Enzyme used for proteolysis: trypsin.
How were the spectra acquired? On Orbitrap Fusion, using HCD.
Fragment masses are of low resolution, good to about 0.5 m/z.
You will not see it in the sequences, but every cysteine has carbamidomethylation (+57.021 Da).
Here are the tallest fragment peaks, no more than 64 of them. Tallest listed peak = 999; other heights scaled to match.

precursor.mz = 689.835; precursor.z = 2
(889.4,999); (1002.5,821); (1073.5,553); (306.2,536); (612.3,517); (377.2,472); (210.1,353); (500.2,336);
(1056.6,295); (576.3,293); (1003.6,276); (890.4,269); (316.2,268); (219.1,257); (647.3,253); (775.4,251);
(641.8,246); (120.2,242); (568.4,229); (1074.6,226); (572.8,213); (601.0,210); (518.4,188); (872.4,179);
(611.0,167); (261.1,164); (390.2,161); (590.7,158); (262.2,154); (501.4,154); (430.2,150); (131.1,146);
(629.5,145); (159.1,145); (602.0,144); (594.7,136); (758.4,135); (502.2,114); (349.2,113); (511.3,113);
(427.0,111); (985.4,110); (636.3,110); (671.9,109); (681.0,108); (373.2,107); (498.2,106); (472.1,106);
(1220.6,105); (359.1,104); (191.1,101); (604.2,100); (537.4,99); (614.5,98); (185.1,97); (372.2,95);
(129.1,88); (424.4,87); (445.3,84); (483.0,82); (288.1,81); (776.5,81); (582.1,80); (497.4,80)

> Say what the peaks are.
262.2: y2; 390.2: y3; 518.4: y4; 647.3: y5; 775.4: y6; 889.4: y7; 445.3: y7 2+; 1002.5: y8; 1073.5: y9; 537.4: y9 2+; 1220.6: y10; 611.0: y10 2+; 159.1: b2; 306.2: b3; 377.2: b4; 604.2: b6; 129.1: y1-H2O; 372.2: y3-H2O; 373.2: y3-NH3; 500.2: y4-H2O; 758.4: y6-NH3; 872.4: y7-NH3; 288.1: b3-H2O; 359.1: b4-H2O; 131.1: a2; 349.2: a4; 681.0: precursor-H2O 2+; 120.2: imm. F; 501.4: y4-H2O isotope; 776.5: y6 isotope; 890.4: y7 isotope; 1003.6: y8 isotope; 1074.6: y9 isotope

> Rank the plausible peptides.
SAFALNQEQQDK
How sure: 99%